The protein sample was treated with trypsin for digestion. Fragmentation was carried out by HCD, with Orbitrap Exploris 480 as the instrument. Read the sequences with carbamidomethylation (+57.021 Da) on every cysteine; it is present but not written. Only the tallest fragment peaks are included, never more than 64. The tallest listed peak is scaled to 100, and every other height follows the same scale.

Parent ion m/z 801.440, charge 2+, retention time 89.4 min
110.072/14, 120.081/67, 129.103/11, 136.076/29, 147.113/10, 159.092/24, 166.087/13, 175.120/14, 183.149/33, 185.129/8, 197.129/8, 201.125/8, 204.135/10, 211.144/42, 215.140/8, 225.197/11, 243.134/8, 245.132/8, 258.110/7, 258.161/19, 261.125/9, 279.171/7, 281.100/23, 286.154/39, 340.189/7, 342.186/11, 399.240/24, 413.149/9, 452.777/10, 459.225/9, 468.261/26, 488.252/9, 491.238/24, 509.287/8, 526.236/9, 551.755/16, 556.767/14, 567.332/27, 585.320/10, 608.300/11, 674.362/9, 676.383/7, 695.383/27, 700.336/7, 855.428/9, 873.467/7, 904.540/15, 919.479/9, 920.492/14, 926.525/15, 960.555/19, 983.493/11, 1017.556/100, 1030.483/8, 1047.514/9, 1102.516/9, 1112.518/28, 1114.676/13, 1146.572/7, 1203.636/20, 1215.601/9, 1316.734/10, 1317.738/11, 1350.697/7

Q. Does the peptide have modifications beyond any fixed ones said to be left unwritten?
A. Modifications to report: none.

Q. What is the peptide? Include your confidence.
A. WVLWPMLFPVASR
Assignment confidence: 0.99
Runners-up: nothing close

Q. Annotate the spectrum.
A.
1017.56	y9
120.08	imm(F)
286.15	b2
399.24	b3
159.09	imm(W)
1203.64	y10
258.16	a2
920.49	y8
175.12	y1
342.19	int(PML)
1317.74	y11 isotope
585.32	b4
1316.73	y11
509.29	y9++
676.38	y6

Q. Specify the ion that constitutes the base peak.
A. The ion observed at m/z 1017.556 is y9. It represents the last 9 residues (PMLFPVASR), charge 1+.